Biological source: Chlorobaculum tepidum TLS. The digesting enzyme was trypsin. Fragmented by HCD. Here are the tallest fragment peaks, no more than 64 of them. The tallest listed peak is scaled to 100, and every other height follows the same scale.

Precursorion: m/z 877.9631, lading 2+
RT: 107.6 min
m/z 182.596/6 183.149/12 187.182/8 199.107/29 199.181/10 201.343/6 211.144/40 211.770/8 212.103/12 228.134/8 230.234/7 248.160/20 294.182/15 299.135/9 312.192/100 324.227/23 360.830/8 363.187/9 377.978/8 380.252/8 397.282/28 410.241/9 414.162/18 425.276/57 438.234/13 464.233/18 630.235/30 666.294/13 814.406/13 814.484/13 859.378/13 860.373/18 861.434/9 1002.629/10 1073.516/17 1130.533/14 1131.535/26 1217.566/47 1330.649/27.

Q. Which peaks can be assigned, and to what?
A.
- y2 +TK, 248.160
- y3 +D, 363.187
- y4 +T, 464.233
- y6 +SD, 666.294
- y10, 1073.516
- y11 +G, 1130.533
- y12 +S, 1217.566
- y13 +I, 1330.649
- b2 +TP, 199.107
- b3 +L, 312.192
- b4 +I, 425.276
- y8-H2O, 859.378
- b3-H2O, 294.182
- a4, 397.282
- int(PL-CO), 183.149
- int(PL), 211.144
- int(PN), 212.103
- int(PNS), 299.135
- int(PLI), 324.227
- int(PNSD), 414.162
- int(PNSDTD), 630.235

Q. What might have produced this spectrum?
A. TPLIISGPVPNSDTDTK (prob. 99%)

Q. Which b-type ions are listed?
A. b2, b3 and b4.

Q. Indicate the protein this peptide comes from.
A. Protein translocase subunit SecA (secA, Q8KD18), residues 277 to 293.